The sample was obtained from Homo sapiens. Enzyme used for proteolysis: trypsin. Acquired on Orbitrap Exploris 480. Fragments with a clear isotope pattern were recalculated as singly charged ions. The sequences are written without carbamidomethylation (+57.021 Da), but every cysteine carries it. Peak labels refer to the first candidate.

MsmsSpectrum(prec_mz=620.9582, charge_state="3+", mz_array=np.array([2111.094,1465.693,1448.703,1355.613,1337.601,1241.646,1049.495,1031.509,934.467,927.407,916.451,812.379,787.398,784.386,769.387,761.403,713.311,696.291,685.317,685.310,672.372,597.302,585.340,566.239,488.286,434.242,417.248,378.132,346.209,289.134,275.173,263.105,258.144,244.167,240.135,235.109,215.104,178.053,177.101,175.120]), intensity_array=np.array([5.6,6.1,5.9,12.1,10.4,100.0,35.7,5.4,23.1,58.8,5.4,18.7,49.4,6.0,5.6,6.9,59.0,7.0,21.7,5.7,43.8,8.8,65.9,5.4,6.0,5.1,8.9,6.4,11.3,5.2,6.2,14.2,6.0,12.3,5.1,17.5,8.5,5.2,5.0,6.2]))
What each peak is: 275.17 y2 +QK, 346.21 y3 +A, 417.25 y4 +A, 488.29 y5 +A, 585.34 y6 +P, 672.37 y7 +S, 787.40 y8 +D, 934.47 y9 +F, 1049.50 y10 +D, 289.13 b2 +CK, 566.24 b5 +GYG, 713.31 b6 +F, 812.38 b7 +V, 927.41 b8 +D, 258.14 y2-NH3, 769.39 y8-H2O, 916.45 y9-H2O, 696.29 b6-NH3, 685.32 a6, 784.39 a7, 215.10 VD internal, 235.11 DF-CO internal, 240.14 PAA internal, 263.11 DF internal, 378.13 DFD internal
Best candidate: CKGYGFVDFDSPAAAQK (99%)
PTMs: only the fixed ones
Formula: C83H121N21O26S
Calculated mass: 1859.8512 Da
Precursor mass error: +0.8 ppm
Explained intensity: 71%
Backbone bonds with an ion: 12 of 16
Observed mass: 1859.853 Da